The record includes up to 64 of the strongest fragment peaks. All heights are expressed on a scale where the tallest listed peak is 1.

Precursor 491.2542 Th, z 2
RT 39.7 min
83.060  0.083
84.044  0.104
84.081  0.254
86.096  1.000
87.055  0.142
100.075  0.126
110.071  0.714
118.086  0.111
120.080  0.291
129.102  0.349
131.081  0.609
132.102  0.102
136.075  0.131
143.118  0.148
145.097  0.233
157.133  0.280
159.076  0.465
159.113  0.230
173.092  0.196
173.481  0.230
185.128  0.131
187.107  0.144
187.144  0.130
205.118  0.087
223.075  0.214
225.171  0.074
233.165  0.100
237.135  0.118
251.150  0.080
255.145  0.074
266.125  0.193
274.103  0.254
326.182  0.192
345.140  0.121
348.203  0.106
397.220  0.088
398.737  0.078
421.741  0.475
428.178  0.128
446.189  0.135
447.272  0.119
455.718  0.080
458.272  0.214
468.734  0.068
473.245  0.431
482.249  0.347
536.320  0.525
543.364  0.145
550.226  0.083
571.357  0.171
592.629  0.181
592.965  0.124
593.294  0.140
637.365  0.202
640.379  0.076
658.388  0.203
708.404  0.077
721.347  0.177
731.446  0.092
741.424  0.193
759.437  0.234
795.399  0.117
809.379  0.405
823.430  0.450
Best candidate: SADATPLHVA (confidence 0.99)
Modifications: none
Elemental formula: C42H68N12O15
Monoisotopic mass: 980.4927 Da
Cleavages seen: 5 of 9
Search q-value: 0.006
Protein: Coiled-coil domain-containing protein R3HCC1L (R3HCC1L, Q7Z5L2)
Identified fragments:
86.096: immonium L/I
110.071: immonium H
131.081: a(2)
159.076: b(2)
274.103: b(3)
326.182: y(3)
345.140: b(4)
348.203: PLH internal
428.178: b(5)-H2O
446.189: b(5)
447.272: PLHV internal
482.249: precursor-H2O++
536.320: y(5)
637.365: y(6)
708.404: y(7)
823.430: y(8)

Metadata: The origin of the sample is Homo sapiens. Sample conditions: run type: fraction series; strain: SK-N-MC expressing HLA-A*02:01; material: cells; health: Ewing sarcoma; treatment: interferon gamma; dose: 100 IU/mL; time: 24 h; extract: HLA class I peptides (bb7.2 immunoprecipitation); fraction: 3. No protease was added before measurement. Mass spectrometer: Orbitrap Fusion. Fragmentation method: HCD.